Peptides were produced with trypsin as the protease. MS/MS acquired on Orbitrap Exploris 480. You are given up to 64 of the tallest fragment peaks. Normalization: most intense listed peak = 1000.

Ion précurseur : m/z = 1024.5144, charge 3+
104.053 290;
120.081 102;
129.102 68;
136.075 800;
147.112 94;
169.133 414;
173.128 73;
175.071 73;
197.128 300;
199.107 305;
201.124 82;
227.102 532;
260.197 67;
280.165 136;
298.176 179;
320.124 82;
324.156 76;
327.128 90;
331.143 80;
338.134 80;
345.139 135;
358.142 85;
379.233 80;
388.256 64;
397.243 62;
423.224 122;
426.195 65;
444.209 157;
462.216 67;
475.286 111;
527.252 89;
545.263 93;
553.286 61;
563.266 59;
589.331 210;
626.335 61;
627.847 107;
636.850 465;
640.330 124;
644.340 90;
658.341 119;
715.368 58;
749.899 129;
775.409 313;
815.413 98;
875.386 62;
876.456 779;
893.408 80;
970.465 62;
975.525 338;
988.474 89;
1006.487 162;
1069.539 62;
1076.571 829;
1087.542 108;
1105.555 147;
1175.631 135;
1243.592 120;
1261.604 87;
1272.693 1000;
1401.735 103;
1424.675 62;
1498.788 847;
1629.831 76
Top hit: SSSTVTLGC[Carbamidomethyl]LVSSYMPEPVTVTWNSGALK
P(correct): 90%
Alternative assignments: none
PTMs: carbamidomethylation on C9 | Molecular formula: C134H215N33O45S2 | Calculated mass: 3070.4991 Da | Explained intensity: 91% | Neutral mass: 3070.521 Da | Order not shown by the fragments: S3-V5, L7-C9, S12-Y14, G26-A27
Explained peaks: imm(M) = 104.05; y1-H2O = 129.10; imm(Y) = 136.08; y1 = 147.11; internal-PV-CO = 169.13; internal-TV-CO = 173.13; b2 = 175.07; internal-PV = 197.13; internal-PE-CO = 199.11; internal-TV = 201.12; internal-PE = 227.10; y2 = 260.20; internal-PVT-H2O = 280.17; internal-PVT = 298.18; internal-SSY-H2O = 320.12; internal-PEP = 324.16; internal-LGC[Carbamidomethyl] = 331.14; internal-SSY = 338.13; b4-H2O = 345.14; internal-MPE = 358.14; y4 = 388.26; internal-PVTV = 397.24; internal-PEPV = 423.22; b5-H2O = 444.21; b5 = 462.22; y5 = 475.29; b6 = 563.27; y6 = 589.33; y12-H2O 2+ = 627.85; y12 2+ = 636.85; b7-H2O = 658.34; b8-H2O = 715.37; y14 2+ = 749.90; y7 = 775.41; y15 2+ = 815.41; b9-H2O = 875.39; y8 = 876.46; b9 = 893.41; y9 = 975.53; b10-H2O = 988.47; b10 = 1006.49; y10 = 1076.57; b11-H2O = 1087.54; b11 = 1105.56; y11 = 1175.63; b13-H2O = 1261.60; y12 = 1272.69; y13 = 1401.74; b14-H2O = 1424.68; y14 = 1498.79; y15 = 1629.83